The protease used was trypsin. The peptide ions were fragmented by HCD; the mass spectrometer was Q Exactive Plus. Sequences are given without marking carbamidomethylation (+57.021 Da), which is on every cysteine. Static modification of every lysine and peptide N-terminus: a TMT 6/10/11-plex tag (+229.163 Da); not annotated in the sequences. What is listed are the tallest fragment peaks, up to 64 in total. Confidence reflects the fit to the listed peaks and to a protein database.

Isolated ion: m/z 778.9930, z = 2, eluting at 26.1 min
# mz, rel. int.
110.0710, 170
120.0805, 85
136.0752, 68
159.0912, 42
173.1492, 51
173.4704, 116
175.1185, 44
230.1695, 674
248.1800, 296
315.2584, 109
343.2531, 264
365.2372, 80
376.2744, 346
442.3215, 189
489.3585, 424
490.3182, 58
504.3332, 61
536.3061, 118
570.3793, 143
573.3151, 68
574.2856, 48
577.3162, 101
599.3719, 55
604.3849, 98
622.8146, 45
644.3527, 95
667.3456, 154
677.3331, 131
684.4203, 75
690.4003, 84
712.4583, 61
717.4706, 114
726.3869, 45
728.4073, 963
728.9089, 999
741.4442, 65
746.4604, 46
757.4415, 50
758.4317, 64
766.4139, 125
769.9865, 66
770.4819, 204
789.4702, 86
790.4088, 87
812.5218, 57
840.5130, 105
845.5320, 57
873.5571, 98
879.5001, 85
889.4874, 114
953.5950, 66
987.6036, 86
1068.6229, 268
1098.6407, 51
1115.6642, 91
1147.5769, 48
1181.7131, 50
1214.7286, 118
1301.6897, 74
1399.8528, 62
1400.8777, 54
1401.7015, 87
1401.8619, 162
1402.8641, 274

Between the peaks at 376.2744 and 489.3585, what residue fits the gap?
Subtraction gives 113.0841, which matches the residue mass of leucine or isoleucine (L/I) (113.0841).

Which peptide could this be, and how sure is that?
LVQNGVIDLK, probability 99%

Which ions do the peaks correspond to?
230.1695 cleaved tag, 315.2584 a1, 343.2531 b1, 376.2744 y1, 442.3215 b2, 489.3585 y2, 570.3793 b3, 604.3849 y3, 684.4203 b4, 717.4706 y4, 741.4442 b5, 769.9865 p-18^2, 770.4819 p-17^2, 812.5218 a6, 840.5130 b6, 873.5571 y6, 953.5950 b7, 987.6036 y7, 1068.6229 b8, 1098.6407 y8-17, 1115.6642 y8, 1181.7131 b9, 1214.7286 y9